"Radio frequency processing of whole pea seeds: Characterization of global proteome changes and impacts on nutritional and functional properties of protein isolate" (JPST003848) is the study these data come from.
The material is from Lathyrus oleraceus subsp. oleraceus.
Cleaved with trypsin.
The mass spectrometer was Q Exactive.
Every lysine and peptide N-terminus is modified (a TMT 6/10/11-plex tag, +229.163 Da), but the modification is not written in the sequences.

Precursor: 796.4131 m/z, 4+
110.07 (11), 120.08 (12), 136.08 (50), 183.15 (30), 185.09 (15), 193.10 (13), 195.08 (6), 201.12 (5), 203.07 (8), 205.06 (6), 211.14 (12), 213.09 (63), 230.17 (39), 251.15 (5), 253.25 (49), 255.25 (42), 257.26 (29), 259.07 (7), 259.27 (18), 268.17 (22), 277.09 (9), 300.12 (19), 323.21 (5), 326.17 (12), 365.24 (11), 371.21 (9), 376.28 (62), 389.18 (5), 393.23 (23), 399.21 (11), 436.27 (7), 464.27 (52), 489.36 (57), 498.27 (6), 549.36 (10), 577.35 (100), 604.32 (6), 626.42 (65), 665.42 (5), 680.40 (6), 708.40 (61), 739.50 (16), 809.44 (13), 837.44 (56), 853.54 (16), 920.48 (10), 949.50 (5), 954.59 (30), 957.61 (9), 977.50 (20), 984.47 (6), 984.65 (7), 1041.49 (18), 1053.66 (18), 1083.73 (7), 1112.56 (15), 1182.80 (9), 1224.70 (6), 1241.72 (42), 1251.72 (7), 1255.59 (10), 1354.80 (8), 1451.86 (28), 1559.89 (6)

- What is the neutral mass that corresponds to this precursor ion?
  3181.623 Da. Working: subtract the proton mass 1.00728 from the m/z, then multiply by 4.

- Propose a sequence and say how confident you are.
  YALMEM(ox)GYDSPDLPIGMVTNLHLK
Estimated confidence: confident

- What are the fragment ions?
  b3 577.35; y3 626.42; internal PD 213.09; y1 376.28; b4 708.40; y2 489.36; b5 837.44; b2 464.27; imm(Y) 136.08; y9 1241.72; tag ion 230.17; internal LP-CO 183.15; y6 954.59; y11 1451.86; b1 393.23; internal PIG 268.17; b7-CH4SO 977.50; internal DSP 300.12; b7 1041.49; y7 1053.66; y5 853.54; y4 739.50; internal SP 185.09; a5 809.44; internal LP 211.14; internal PDL 326.17; imm(H) 110.07; internal PIGM 399.21; a1 365.24; b6-CH4SO 920.48; b9-CH4SO 1255.59; a3 549.36; internal EM(ox) 277.09; y10 1354.80; internal DS 203.07; internal EM(ox)-H2O 259.07; a2 436.27; internal PIGMV 498.27; b6 984.47; y9-NH3 1224.70; internal M(ox)G 205.06; a4 680.40; internal VT 201.12; internal GMVT 389.18; internal LH 251.15

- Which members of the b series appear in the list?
  b1, b2, b3, b4, b5, b6 and b7.